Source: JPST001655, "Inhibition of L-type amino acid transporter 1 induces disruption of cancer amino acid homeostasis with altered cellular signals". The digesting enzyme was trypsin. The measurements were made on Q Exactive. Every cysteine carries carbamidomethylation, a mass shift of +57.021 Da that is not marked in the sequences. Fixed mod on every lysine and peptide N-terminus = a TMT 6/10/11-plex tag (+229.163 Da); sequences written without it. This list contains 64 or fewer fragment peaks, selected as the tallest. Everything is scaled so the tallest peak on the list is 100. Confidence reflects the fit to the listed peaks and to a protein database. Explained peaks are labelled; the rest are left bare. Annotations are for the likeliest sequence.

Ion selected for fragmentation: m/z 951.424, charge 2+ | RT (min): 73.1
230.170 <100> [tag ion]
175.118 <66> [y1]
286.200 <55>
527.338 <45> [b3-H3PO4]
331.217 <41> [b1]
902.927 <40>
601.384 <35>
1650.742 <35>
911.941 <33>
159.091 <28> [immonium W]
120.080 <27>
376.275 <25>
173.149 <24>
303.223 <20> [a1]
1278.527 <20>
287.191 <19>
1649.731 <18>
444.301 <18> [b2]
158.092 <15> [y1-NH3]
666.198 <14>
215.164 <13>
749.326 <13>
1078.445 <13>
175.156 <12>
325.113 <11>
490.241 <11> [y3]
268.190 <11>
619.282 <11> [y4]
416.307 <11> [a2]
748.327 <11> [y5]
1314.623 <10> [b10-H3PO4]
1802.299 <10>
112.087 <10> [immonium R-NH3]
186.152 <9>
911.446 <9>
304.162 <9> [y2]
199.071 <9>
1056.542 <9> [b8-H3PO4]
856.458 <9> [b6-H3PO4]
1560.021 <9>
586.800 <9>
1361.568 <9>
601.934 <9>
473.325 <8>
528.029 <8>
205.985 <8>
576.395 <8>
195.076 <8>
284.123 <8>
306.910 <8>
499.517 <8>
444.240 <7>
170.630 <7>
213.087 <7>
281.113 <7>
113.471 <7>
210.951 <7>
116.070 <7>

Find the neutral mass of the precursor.
1900.833 Da, obtained as 2 × (m/z − 1.00728).

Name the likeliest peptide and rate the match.
TLT[+79.9663]AEEAEEEWER
Estimated confidence: 99%

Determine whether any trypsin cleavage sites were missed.
The peptide contains none.

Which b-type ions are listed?
b1 and b2.

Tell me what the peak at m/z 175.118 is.
The ion y1 gives the peak at m/z 175.118; it corresponds to the last residue (R), charge 1+.

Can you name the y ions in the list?
y1, y2, y3, y4 and y5.